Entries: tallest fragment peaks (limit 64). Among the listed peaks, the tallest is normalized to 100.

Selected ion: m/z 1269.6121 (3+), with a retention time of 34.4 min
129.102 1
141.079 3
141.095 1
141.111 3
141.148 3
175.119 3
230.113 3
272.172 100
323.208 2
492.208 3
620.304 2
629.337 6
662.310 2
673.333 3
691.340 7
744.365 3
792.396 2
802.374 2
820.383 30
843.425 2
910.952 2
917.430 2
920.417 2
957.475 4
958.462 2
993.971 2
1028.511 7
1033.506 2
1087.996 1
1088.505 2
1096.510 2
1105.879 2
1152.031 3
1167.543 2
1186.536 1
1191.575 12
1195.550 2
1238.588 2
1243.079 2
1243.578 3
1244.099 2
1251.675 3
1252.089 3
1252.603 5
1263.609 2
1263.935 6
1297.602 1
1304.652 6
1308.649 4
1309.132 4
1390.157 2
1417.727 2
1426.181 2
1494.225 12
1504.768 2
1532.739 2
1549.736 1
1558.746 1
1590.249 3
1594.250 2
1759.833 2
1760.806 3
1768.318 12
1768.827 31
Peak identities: [(175.12, "y1"), (272.17, "y2"), (629.34, "y5"), (744.37, "y6"), (843.43, "y7"), (957.48, "y8"), (1028.51, "y9"), (1191.58, "y10"), (1304.65, "y11"), (1417.73, "y12"), (1504.77, "y13"), (910.95, "y16++"), (1297.60, "y23++"), (1494.23, "y27++"), (1558.75, "y28++"), (1594.25, "y29++"), (230.11, "b3"), (492.21, "b5"), (620.30, "b6"), (691.34, "b7"), (820.38, "b8"), (917.43, "b9"), (993.97, "b19++"), (1088.00, "b21++"), (1152.03, "b22++"), (1195.55, "b23++"), (1252.09, "b24++"), (1390.16, "b26++"), (1768.32, "b33++"), (1549.74, "y28-H2O++"), (673.33, "b7-H2O"), (802.37, "b8-H2O"), (1186.54, "b23-H2O++"), (1243.08, "b24-H2O++"), (1243.58, "b24-NH3++"), (1759.83, "b33-NH3++"), (1263.61, "precursor-H2O+++"), (1263.94, "precursor-NH3+++"), (323.21, "internal-PPK"), (1088.51, "b21++ iso1"), (1768.83, "b33++ iso1")]
Peptide: SAAFDKAEPPKAYGSMTYAGMQSLIYANVDKNDPR, very high, 99%
Mods: none
Formula: C167H256N44O54S2
Bond coverage: 20 of 34
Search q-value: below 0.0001
Species: Akkermansia muciniphila
Precursor neutral mass: 3805.814 Da
Order taken from the database: S1-A3, F4-D5, P10-A12, Y13-A19, G20-M21, K31-D33

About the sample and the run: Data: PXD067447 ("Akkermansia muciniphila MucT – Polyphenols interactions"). The biological material was derived from Akkermansia muciniphila ATCC BAA-835. Sample conditions: strain: MucT (ATCC BAA-835); material: cells; medium: basal medium; treatment: vehicle control; time: 21 h. Cleaved with trypsin. Which instrument and fragmentation? Orbitrap Exploris 480 and HCD.